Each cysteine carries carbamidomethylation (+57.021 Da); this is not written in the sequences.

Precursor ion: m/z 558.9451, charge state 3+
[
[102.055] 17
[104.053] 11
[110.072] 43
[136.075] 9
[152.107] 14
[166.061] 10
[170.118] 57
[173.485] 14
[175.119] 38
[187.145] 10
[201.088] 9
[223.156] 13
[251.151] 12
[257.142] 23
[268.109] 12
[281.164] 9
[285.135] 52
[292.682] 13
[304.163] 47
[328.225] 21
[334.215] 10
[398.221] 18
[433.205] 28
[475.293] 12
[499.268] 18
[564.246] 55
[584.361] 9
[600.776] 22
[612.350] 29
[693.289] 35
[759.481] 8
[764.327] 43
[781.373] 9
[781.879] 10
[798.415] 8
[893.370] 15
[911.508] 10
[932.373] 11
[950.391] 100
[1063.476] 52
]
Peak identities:
mz,ion
175.119,y1
304.163,y2
433.205,y3
564.246,y4
693.289,y5
764.327,y6
893.370,y7
950.391,y8
1063.476,y9
600.776,y10^2+
781.373,y12^2+
328.225,b2
475.293,b3
612.350,b4
911.508,b7
932.373,y8-H2O
584.361,a4
201.088,EA internal
223.156,HL-CO internal
251.151,HL internal
257.142,FH-CO internal
285.135,FH internal
398.221,FHL internal
499.268,K[+86.0368]FH internal
102.055,imm. E
104.053,imm. M
110.072,imm. H
781.879,y12^2+ isotope
Candidate: LK[+86.0368]FHLGEAEMEER
Confidence: 0.90
PTMs: hydroxyisobutyrylation on K2 | Molecular formula: C73H115N19O24S | Mass error: +3.1 ppm | Explained intensity: 81% | Precursor neutral mass: 1673.813 Da

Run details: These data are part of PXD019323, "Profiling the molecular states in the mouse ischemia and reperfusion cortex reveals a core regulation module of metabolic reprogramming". The origin of the sample is Mus musculus. The peptides result from digestion with trypsin. Instrument used: Q Exactive Plus. Fragmentation used: HCD.